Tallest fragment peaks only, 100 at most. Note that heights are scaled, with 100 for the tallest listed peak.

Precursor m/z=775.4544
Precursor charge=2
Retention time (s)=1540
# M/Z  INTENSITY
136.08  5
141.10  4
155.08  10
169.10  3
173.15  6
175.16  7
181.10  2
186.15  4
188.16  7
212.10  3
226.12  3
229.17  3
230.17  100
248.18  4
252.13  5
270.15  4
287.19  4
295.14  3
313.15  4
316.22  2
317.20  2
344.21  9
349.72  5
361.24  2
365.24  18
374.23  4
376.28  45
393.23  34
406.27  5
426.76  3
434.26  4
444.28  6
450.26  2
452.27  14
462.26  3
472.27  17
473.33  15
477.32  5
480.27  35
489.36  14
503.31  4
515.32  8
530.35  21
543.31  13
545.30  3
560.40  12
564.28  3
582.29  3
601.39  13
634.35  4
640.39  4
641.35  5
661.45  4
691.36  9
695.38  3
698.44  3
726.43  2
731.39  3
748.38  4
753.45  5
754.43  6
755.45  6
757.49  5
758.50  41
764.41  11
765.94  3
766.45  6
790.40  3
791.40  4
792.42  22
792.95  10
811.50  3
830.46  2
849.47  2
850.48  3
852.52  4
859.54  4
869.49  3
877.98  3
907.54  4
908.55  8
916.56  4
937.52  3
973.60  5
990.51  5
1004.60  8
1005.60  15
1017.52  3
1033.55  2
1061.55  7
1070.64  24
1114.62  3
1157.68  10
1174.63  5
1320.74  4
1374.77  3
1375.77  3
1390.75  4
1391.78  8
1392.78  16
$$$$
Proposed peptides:
  (+229.16)-YSPGGTPTAIK(+229.16) [99%]
Monoisotopic mass: 1548.8917 Da; Error: +1.6 ppm; Bonds covered: 10 of 10; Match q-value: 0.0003; Neutral mass: 1548.894 Da; Order not fixed by the main ion series: none
Matched peaks: 136.08 = imm(Y) | 212.10 = PGG internal | 230.17 = tag ion | 252.13 = PTA-H2O internal | 270.15 = PTA internal | 313.15 = PGGT internal | 365.24 = a1 | 376.28 = y1 | 393.23 = b1 | 452.27 = a2 | 462.26 = b2-H2O | 480.27 = b2 | 489.36 = y2 | 560.40 = y3 | 634.35 = b4 | 661.45 = y4 | 691.36 = b5 | 758.50 = y5 | 764.41 = a6 | 766.45 = p-H2O++ | 792.42 = b6 | 859.54 = y6 | 916.56 = y7 | 973.60 = y8 | 990.51 = b8 | 1033.55 = a9 | 1061.55 = b9 | 1070.64 = y9 | 1157.68 = y10 | 1174.63 = b10
Probable co-eluting peptide: (+229.16)-NQAPPGLYTK(+229.16) (2+, m/z 773.96): 472.27 = b2 | 477.32 = y2 | 543.31 = b3 | 640.39 = y3 | 907.54 = y6 | 1004.60 = y7

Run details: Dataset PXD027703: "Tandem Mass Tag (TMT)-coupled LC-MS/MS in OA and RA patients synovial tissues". The sample comes from Homo sapiens. Quantitative proteomics comparing synovial tissue from rheumatoid arthritis and osteoarthritis patients undergoing joint replacement. Patient samples were pooled into three groups per disease, TMT-labelled, combined into one multiplex and fractionated by high pH reversed phase; each run is one fraction of the mixed sample. Sample conditions: run type: fraction series; material: synovial tissue; mixed groups: rheumatoid arthritis pools and osteoarthritis pools; extract: high pH reversed-phase peptide fraction. Protease: trypsin. MS2 spectra: HCD, acquired on Q Exactive.